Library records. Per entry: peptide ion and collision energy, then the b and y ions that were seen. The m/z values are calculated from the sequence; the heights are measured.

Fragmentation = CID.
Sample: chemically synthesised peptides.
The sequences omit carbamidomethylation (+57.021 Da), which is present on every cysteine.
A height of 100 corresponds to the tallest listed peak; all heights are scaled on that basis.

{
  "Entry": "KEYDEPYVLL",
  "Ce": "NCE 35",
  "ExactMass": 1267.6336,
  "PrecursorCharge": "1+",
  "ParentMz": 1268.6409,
  "mz": [421.2082, 507.3177, 536.2351, 604.3705, 665.2777, 733.4131, 762.3304, 848.4400, 925.3938, 1011.5034, 1024.4622, 1137.5463, 1140.5459],
  "intensity": [2, 1, 6, 11, 16, 6, 2, 1, 11, 1, 84, 100, 1],
  "assignment": ["b3", "y4", "b4", "y5", "b5", "y6", "b6", "y7", "b7", "y8", "b8", "b9", "y9"]
}

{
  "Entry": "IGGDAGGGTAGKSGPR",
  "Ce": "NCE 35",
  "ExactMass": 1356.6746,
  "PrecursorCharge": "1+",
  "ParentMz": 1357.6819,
  "mz": [416.2252, 544.3202, 585.2627, 601.3416, 672.3787, 686.3104, 757.3475, 773.4265, 814.3690, 830.4479, 887.4694, 942.4639, 944.4908, 1015.5280, 1029.4960, 1086.5175, 1130.5549, 1183.5702, 1187.5763, 1244.5978],
  "intensity": [1, 1, 1, 1, 1, 1, 1, 1, 1, 1, 2, 1, 2, 100, 1, 2, 1, 1, 3, 1],
  "assignment": ["y4", "y5", "b8", "y6", "y7", "b9", "b10", "y8", "b11", "y9", "y10", "b12", "y11", "y12", "b13", "b14", "y13", "b15", "y14", "y15"]
}

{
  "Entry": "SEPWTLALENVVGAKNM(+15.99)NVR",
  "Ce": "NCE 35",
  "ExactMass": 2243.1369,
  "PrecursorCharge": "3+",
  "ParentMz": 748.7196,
  "mz": [217.0819, 268.1365, 274.1874, 314.1347, 325.1580, 388.2303, 389.2054, 424.7240, 453.2347, 500.2140, 502.7689, 535.2657, 601.2617, 609.3246, 649.3086, 673.8459, 714.3457, 730.3879, 765.9065, 785.3828, 798.4250, 822.4485, 848.4407, 855.4465, 872.9724, 898.4669, 905.4622, 928.9642, 966.0120, 985.9857, 1004.5306, 1027.5095, 1035.5199, 1079.0597, 1103.5990, 1141.5524, 1217.6420, 1240.6208, 1339.6892, 1467.7478, 1643.8898],
  "intensity": [4, 1, 1, 2, 1, 1, 2, 2, 11, 3, 6, 1, 11, 15, 5, 22, 25, 38, 100, 7, 1, 49, 2, 3, 65, 6, 2, 3, 25, 1, 4, 5, 4, 1, 1, 1, 1, 1, 3, 1, 1],
  "assignment": ["b2", "y4²⁺", "y2", "b3", "y5²⁺", "y3", "y6²⁺", "y7²⁺", "y8²⁺", "b4", "y9²⁺", "y4", "b5", "y11²⁺", "y5", "y12²⁺", "b6", "y13²⁺", "y14²⁺", "b7", "b15²⁺", "y15²⁺", "y7", "b16²⁺", "y16²⁺", "b8", "y8", "b17²⁺", "y17²⁺", "b18²⁺", "y9", "b9", "b19²⁺", "y19²⁺", "y10", "b10", "y11", "b11", "b12", "b14", "y15"]
}